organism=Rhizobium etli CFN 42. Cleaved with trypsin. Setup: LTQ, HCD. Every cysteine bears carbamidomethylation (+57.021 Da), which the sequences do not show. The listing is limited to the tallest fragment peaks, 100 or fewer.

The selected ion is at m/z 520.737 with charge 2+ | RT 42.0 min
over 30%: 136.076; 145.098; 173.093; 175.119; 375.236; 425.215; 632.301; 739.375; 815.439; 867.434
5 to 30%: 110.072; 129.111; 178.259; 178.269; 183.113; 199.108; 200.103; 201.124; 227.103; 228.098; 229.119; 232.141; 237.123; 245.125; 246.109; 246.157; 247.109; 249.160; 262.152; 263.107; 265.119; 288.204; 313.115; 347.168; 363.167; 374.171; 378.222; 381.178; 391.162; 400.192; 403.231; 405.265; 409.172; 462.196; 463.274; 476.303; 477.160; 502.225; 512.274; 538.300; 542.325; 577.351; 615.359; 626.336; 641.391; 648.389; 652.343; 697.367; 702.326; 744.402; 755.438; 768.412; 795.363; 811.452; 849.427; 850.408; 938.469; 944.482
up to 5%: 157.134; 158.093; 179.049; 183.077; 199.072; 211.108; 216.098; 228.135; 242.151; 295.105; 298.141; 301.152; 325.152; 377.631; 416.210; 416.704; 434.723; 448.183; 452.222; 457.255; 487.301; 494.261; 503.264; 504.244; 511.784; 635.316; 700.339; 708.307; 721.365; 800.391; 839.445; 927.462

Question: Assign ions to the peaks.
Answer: y1 +R at 175.119, y2 +G at 232.141, y3 +D at 347.168, y4 +N[+0.9840] at 462.196, y6 +IG at 632.301, y7 +Y at 795.363, b3 +SGT at 246.109, b4 +Y at 409.172, y1-NH3 at 158.093, b3-H2O at 228.098, b4-H2O at 391.162, b5-H2O at 504.244, a4 at 381.178, imm(Y) at 136.076

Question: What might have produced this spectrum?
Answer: SGTYIGN[+0.9840]DGR [99%]

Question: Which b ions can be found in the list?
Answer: b3 and b4.

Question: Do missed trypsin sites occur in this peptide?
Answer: No missed cleavages.

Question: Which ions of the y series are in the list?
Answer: y1, y2, y3, y4, y6 and y7.